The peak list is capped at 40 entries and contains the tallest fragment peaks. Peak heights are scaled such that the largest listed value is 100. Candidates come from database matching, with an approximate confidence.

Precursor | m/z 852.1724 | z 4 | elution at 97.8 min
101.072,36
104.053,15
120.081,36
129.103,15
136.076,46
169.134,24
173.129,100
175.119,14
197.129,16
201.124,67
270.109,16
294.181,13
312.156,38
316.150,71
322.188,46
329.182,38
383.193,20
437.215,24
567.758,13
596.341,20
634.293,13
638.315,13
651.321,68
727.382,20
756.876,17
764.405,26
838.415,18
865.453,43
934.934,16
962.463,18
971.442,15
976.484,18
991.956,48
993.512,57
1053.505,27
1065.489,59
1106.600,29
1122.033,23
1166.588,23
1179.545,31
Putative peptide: TVQPVAMGPDGLPVDASSVSNNYIQTLGR(cit)DFR
How sure: probable
Modified residues: citrullination on R29
Chemical formula: C147H233N41O50S
Theoretical neutral mass: 3404.6671 Da
Share of listed intensity explained: 70%
Protein: Catenin delta-1 (CTNND1, O60716)
Taxon: Homo sapiens
Precursor neutral mass: 3404.660 Da
Interpreted peaks: y1 (175.119) | y2 (322.188) | y3 (437.215) | y5 (651.321) | y6 (764.405) | y7 (865.453) | y8 (993.512) | y9 (1106.600) | b2 (201.124) | b3 (329.182) | b6 (596.341) | b7 (727.382) | b11 (1053.505) | b12 (1166.588) | y5-NH3 (634.293) | y8-NH3 (976.484) | b3-NH3 (312.156) | a2 (173.129) | internal-PV-CO (169.134) | internal-PV (197.129) | internal-GPD (270.109) | internal-PDGL (383.193) | Imm-Q (101.072) | Imm-M (104.053) | Imm-F (120.081) | Imm-Y (136.076)

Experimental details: The material is from Homo sapiens. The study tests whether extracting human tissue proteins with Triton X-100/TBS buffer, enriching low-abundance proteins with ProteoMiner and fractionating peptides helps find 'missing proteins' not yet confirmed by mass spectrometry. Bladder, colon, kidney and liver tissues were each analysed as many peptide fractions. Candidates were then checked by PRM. The sample: material: kidney tissue; method: LC-MS/MS, Q Exactive HF. Proteins were proteolysed with trypsin. MS/MS fragmentation: HCD.